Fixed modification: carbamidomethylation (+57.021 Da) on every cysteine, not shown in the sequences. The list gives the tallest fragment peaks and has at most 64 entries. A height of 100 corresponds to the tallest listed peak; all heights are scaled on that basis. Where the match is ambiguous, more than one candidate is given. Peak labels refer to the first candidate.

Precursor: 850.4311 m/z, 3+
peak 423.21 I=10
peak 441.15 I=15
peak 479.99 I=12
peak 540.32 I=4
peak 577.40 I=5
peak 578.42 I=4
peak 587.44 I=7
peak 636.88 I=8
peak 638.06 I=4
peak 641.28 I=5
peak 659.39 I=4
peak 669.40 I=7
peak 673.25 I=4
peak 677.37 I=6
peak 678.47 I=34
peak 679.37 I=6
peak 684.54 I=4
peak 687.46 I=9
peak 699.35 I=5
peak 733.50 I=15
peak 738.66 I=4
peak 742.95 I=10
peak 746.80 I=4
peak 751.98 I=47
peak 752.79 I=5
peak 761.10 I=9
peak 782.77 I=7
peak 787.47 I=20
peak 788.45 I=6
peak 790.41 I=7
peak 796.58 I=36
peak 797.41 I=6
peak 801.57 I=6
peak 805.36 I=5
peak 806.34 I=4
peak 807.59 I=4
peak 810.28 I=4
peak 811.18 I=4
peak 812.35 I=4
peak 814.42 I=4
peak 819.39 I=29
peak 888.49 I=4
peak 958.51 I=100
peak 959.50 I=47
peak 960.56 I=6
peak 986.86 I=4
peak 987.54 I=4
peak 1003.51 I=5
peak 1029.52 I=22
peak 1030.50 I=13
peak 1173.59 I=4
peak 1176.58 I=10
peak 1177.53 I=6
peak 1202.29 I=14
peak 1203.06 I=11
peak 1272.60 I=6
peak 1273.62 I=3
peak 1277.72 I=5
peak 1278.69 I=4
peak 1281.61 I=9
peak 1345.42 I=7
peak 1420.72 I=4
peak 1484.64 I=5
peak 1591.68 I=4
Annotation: 577.40 [y5]; 790.41 [y7]; 958.51 [y9]; 479.99 [y9^2]; 1029.52 [y10]; 1176.58 [y11]; 1277.72 [y12]; 677.37 [b6]; 805.36 [b7]; 1173.59 [b11]; 587.44 [b11^2]; 1272.60 [b12]; 636.88 [b12^2]; 687.46 [b13^2]; 761.10 [b14^2]; 1591.68 [b15]; 796.58 [b15^2]; 1202.29 [b23^2]; 678.47 [b13-H2O^2]; 751.98 [b14-H2O^2]; 1030.50 [y10 isotope]; 1177.53 [y11 isotope]; 1273.62 [b12 isotope]; 1278.69 [y12 isotope]
Match: (+42.01)-VETGTM(+15.99)KPGDVVTFAPANVTTEVK
Confidence: highly likely, 85%
Chemical formula: C111H181N27O39S
Monoisotopic mass: 2548.2731 Da
Precursor mass error: -0.6 ppm
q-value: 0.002
Source protein: Elongation factor 1-alpha (Ef-1-alpha) (TCDM_04654, V5DGZ5)
Protein's organism: Trypanosoma cruzi
Residues whose order the peaks leave open: V1-M6, P8-V11, P16-A17, N18-V19, T20-V23

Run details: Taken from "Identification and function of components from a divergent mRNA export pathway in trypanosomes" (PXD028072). Species sampled: Trypanosoma cruzi Dm28c. The study looks for protein interactors of the mRNA export factors TcSub2 and TceIF4AIII in Trypanosoma cruzi, to find new parts of the trypanosome mRNA maturation and export machinery. Each bait purification is paired with a wild-type control purification. The digesting enzyme was trypsin. For these measurements the instrument was LTQ Orbitrap XL ETD. MS2 resolution: low (0.5 m/z tolerance).